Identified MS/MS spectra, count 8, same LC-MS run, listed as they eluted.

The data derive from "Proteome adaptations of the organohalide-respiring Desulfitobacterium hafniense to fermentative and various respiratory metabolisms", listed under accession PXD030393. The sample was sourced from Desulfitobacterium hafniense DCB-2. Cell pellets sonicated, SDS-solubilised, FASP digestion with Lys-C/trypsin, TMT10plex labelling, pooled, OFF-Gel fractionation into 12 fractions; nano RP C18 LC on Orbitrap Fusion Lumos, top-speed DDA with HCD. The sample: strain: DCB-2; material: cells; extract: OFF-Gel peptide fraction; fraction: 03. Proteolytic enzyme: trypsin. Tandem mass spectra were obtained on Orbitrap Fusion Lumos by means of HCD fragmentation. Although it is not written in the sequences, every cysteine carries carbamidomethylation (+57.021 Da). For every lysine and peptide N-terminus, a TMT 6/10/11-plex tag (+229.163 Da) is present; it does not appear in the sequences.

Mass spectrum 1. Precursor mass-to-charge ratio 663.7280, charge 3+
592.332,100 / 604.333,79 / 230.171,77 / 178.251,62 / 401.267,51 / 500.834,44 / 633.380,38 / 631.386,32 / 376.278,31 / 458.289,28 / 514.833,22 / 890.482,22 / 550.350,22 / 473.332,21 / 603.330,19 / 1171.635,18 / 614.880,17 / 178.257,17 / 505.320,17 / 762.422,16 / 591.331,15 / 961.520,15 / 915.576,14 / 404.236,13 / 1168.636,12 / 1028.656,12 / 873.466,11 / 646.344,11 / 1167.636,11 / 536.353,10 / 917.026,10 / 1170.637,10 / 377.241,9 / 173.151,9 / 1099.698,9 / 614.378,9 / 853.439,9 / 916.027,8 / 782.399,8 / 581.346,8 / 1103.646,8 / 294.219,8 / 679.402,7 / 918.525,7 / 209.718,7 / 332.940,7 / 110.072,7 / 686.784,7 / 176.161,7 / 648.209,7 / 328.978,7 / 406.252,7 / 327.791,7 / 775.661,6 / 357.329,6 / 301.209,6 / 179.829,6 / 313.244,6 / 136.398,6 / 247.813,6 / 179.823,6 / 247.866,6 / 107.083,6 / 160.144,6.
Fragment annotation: 376.278 is y1, 505.320 is y2, 633.380 is y4, 762.422 is y5, 890.482 is y6, 961.520 is y7, 294.219 is b1^2+, 401.267 is b3^2+, 915.576 is b4, 458.289 is b4^2+, 1028.656 is b5, 514.833 is b5^2+, 1099.698 is b6, 550.350 is b6^2+, 614.378 is b7^2+, 1170.637 is y9-18, 230.171 is tag ion
Candidates, best first: {"KVDNLAQEGAQ[Deamidated]K": "confident, 99%"}
Elemental formula: C78[13C]12H152N19[15N]3O27
Calculated mass: 1988.1511 Da
Protein's organism: Desulfitobacterium hafniense
Neutral mass: 1988.162 Da

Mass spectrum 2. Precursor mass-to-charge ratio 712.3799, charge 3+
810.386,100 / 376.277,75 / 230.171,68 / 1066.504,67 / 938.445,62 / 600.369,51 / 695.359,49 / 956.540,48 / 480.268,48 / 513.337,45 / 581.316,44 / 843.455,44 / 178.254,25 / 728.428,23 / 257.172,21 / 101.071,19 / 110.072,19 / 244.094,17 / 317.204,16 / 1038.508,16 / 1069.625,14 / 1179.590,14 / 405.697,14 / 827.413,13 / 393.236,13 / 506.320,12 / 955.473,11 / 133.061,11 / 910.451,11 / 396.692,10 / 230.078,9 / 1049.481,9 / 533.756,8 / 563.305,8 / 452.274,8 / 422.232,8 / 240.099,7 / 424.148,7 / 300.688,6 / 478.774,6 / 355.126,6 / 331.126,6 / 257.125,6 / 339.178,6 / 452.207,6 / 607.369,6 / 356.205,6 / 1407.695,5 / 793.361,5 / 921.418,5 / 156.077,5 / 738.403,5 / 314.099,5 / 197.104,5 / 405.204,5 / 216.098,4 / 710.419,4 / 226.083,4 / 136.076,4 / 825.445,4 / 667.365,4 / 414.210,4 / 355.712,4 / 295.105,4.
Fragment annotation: 376.277 is y1, 513.337 is y2, 257.172 is y2^2+, 600.369 is y3, 300.688 is y3^2+, 728.428 is y4, 843.455 is y5, 422.232 is y5^2+, 956.540 is y6, 478.774 is y6^2+, 1069.625 is y7, 317.204 is b1, 480.268 is b2, 581.316 is b3, 695.359 is b4, 810.386 is b5, 938.445 is b6, 1066.504 is b7, 1179.590 is b8, 1407.695 is b10, 710.419 is y4-18, 355.712 is y4-18^2+, 356.205 is y4-17^2+, 825.445 is y5-18, 563.305 is b3-18, 793.361 is b5-17, 921.418 is b6-17, 1049.481 is b7-17, 452.274 is a2, 667.365 is a4, 910.451 is a6, 1038.508 is a7, 216.098 is internal TN, 230.078 is internal ND, 244.094 is internal DQ, 257.125 is internal QQ, 331.126 is internal TND, 101.071 is Q immonium, 110.072 is H immonium, 136.076 is Y immonium, 230.171 is tag ion
Candidates, best first: {"SYTNDQQILDQSHK": "confident, 99%"}
Elemental formula: C86[13C]8H149N23[15N]2O31
Calculated mass: 2134.1060 Da
Protein's organism: Desulfitobacterium hafniense
Neutral mass: 2134.118 Da
Peptide ends: one end was not made by the enzyme

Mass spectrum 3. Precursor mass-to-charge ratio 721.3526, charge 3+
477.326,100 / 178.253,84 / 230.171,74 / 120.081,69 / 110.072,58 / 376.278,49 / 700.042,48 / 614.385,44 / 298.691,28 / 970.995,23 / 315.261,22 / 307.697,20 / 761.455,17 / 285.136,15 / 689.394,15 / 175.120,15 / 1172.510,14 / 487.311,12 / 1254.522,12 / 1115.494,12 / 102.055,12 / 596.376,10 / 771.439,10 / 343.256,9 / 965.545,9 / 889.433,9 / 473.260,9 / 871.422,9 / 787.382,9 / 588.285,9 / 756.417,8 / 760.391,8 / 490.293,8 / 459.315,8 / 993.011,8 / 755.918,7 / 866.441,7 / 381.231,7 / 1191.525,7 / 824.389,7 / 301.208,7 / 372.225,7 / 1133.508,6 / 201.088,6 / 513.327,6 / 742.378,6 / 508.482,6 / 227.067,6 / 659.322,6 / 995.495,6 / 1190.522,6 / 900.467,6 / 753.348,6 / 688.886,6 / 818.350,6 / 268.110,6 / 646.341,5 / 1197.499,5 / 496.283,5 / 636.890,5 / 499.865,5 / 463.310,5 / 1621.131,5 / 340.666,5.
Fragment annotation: 376.278 is y1, 477.326 is y2, 614.385 is y3, 307.697 is y3^2+, 761.455 is y4, 381.231 is y4^2+, 965.545 is y6, 343.256 is b1, 753.348 is b4, 824.389 is b5, 1197.499 is b8, 1254.522 is b9, 459.315 is y2-18, 596.376 is y3-18, 298.691 is y3-18^2+, 372.225 is y4-18^2+, 315.261 is a1, 201.088 is internal AE, 285.136 is internal FH, 102.055 is E immonium, 110.072 is H immonium, 120.081 is F immonium, 230.171 is tag ion
Candidates, best first: {"IM[Dioxidation]SCAEEDGFFHTK": "fairly confident, 90%"}
Elemental formula: C88[13C]8H146N20[15N]2O30S2
Calculated mass: 2161.0226 Da
Protein's organism: Desulfitobacterium hafniense
Neutral mass: 2161.036 Da

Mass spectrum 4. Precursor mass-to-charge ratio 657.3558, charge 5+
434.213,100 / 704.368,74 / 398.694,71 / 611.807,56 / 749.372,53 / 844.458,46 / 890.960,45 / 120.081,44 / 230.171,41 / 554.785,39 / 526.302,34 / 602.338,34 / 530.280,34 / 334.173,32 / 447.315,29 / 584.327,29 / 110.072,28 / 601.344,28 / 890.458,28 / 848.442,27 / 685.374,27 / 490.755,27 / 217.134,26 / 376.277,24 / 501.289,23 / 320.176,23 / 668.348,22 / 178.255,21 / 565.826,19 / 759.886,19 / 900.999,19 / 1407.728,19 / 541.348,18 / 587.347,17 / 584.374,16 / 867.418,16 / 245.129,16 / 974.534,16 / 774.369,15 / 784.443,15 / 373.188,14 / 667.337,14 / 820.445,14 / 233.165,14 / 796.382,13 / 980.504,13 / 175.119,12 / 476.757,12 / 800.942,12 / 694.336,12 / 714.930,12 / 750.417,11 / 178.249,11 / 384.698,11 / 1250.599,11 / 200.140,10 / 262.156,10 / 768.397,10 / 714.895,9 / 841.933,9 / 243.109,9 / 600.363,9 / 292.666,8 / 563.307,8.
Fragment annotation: 376.277 is y1, 447.315 is y2, 584.374 is y3, 600.363 is y6^2+, 714.895 is y8^2+, 750.417 is y9^2+, 800.942 is y10^2+, 844.458 is y11^2+, 563.307 is y11^3+, 900.999 is y12^2+, 974.534 is y13^2+, 530.280 is b3, 667.337 is b4, 334.173 is b4^2+, 796.382 is b5, 398.694 is b5^2+, 867.418 is b6, 434.213 is b6^2+, 980.504 is b7, 490.755 is b7^2+, 554.785 is b8^2+, 611.807 is b9^2+, 668.348 is b10^2+, 243.109 is internal QN, 110.072 is H immonium, 120.081 is F immonium, 230.171 is tag ion
Candidates, best first: {"NEGHQ[Deamidated]AIQNIFISTADNEKEHAK": "confident, 99%"}
Elemental formula: C134[13C]12H231N36[15N]3O46
Calculated mass: 3281.7249 Da
Protein's organism: Desulfitobacterium hafniense
Neutral mass: 3281.743 Da

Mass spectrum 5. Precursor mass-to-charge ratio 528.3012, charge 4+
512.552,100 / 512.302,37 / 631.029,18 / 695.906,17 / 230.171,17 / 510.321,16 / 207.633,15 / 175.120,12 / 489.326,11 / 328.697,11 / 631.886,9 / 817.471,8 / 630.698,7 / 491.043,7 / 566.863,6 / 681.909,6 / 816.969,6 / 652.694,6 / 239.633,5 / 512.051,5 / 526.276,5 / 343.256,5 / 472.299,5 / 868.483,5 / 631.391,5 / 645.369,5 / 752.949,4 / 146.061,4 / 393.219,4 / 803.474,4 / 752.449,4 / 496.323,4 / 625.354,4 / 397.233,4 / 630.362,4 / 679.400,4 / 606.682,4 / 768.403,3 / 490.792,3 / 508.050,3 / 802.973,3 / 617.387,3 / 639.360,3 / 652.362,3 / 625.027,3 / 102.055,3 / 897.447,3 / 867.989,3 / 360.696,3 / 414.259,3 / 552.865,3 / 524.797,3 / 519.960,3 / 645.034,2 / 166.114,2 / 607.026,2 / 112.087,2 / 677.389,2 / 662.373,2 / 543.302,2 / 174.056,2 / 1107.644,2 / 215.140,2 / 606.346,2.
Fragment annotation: 175.120 is y1, 166.114 is y2^2+, 239.633 is y3^2+, 360.696 is y5^2+, 343.256 is b1, 472.299 is b2, 662.373 is b3, 510.321 is b4^2+, 566.863 is b5^2+, 695.906 is b7^2+, 752.449 is b8^2+, 816.969 is b9^2+, 414.259 is y3-64, 207.633 is y3-64^2+, 543.302 is y4-64, 328.697 is y5-64^2+, 512.302 is precursor-64^4+, 102.055 is E immonium, 112.087 is R-17 immonium, 230.171 is tag ion, 752.949 is b8^2+ 13C, 817.471 is b9^2+ 13C
Candidates, best first: {"LEW[Trp->Kynurenin]KLEELEM[Oxidation]RR": "fairly confident, 90%"}
Elemental formula: C87[13C]8H158N22[15N]2O27S
Calculated mass: 2109.1658 Da
Protein's organism: Desulfitobacterium hafniense
Neutral mass: 2109.176 Da

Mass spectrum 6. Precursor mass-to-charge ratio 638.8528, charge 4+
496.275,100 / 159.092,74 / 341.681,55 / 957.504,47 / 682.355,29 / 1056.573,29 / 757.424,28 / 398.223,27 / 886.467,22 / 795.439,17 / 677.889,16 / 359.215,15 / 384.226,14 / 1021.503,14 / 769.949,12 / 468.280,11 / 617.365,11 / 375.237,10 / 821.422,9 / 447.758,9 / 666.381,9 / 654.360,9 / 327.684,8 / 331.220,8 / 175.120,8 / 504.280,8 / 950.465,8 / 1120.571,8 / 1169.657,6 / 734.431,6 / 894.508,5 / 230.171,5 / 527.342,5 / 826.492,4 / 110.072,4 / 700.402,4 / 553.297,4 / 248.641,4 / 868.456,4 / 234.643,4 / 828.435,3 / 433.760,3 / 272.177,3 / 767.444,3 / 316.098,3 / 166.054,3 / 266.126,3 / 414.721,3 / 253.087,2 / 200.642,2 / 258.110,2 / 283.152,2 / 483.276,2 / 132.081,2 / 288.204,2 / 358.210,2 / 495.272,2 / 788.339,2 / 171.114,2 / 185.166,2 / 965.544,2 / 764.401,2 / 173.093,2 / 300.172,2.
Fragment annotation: 166.054 is y1, 253.087 is y2, 788.339 is y7, 331.220 is b1, 527.342 is b3, 677.889 is b8^2+, 734.431 is b9^2+, 769.949 is b10^2+, 826.492 is b11^2+, 767.444 is b17^3+, 110.072 is H immonium, 230.171 is tag ion
Candidates, best first: {"TPVPEKEDLALLAQHQASM[Oxidation]": "fairly confident, 85%"}
Elemental formula: C106[13C]8H188N26[15N]2O35S
Calculated mass: 2551.3722 Da
Protein's organism: Desulfitobacterium hafniense
Neutral mass: 2551.382 Da
Peptide ends: one end was not made by the enzyme

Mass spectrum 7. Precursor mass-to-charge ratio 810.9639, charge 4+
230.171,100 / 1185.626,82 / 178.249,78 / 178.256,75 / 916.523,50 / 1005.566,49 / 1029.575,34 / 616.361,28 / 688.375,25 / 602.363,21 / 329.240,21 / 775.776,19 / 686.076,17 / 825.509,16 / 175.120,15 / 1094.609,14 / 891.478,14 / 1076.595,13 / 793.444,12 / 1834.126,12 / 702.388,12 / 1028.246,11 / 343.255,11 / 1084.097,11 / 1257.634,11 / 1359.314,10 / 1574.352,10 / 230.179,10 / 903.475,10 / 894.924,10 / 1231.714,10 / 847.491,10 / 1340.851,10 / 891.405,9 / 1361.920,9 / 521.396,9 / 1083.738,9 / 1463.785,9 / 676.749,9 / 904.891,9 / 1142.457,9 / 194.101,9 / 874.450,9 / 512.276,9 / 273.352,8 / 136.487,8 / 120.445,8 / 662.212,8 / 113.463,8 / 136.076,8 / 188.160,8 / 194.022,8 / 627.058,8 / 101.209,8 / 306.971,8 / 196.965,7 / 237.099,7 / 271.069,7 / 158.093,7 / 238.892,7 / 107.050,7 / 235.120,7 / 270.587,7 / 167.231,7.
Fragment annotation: 175.120 is y1, 702.388 is y6, 916.523 is y8, 1185.626 is y11, 1005.566 is y17^2+, 329.240 is b1, 688.375 is b4, 874.450 is b5, 1231.714 is b6, 616.361 is b6^2+, 793.444 is b10^2+, 686.076 is b12^3+, 775.776 is b15^3+, 158.093 is y1-17, 825.509 is internal PAGELK, 230.171 is tag ion
Candidates, best first: {"VTQ[Deamidated]EWKPAGELKPGDTIVLSNNR": "fairly confident, 85%"}
Elemental formula: C136[13C]12H241N34[15N]3O43
Calculated mass: 3239.8123 Da
Protein's organism: Desulfitobacterium hafniense
Neutral mass: 3239.826 Da

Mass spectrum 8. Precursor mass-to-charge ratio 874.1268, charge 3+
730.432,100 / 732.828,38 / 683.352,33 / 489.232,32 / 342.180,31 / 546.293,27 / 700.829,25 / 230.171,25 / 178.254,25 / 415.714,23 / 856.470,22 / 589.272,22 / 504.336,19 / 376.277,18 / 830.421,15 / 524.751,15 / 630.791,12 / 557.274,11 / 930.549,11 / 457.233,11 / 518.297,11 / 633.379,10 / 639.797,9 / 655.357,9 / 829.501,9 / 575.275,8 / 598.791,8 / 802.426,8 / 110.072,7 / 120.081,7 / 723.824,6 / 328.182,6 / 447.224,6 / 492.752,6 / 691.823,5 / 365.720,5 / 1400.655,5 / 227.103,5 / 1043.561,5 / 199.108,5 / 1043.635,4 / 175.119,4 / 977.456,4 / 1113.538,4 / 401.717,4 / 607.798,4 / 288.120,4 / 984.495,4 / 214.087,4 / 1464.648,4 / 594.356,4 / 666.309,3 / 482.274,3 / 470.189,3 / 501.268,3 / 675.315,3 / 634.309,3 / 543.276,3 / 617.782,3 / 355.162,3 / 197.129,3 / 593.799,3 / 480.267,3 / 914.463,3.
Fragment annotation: 376.277 is y1, 504.336 is y2, 633.379 is y3, 730.432 is y4, 365.720 is y4^2+, 829.501 is y5, 930.549 is y6, 1043.635 is y7, 447.224 is b2, 546.293 is b3, 683.352 is b4, 342.180 is b4^2+, 830.421 is b5, 415.714 is b5^2+, 977.456 is b6, 489.232 is b6^2+, 524.751 is b7^2+, 589.272 is b8^2+, 639.797 is b9^2+, 675.315 is b10^2+, 1464.648 is b11, 732.828 is b11^2+, 984.495 is b7-64, 1113.538 is b8-64, 630.791 is b9-18^2+, 666.309 is b10-18^2+, 1400.655 is b11-64, 723.824 is b11-18^2+, 518.297 is a3, 655.357 is a4, 802.426 is a5, 197.129 is internal VP, 199.108 is internal PE-28, 227.103 is internal PE, 288.120 is internal TAD, 355.162 is internal PEQ, 110.072 is H immonium, 120.081 is F immonium, 230.171 is tag ion
Candidates, best first: {"CGVHFM[Oxidation]AETADILTVPEQK": "confident, 99%"}
Elemental formula: C109[13C]8H188N26[15N]2O35S2
Calculated mass: 2619.3442 Da
Protein's organism: Desulfitobacterium hafniense
Neutral mass: 2619.359 Da
Peptide ends: one end was not made by the enzyme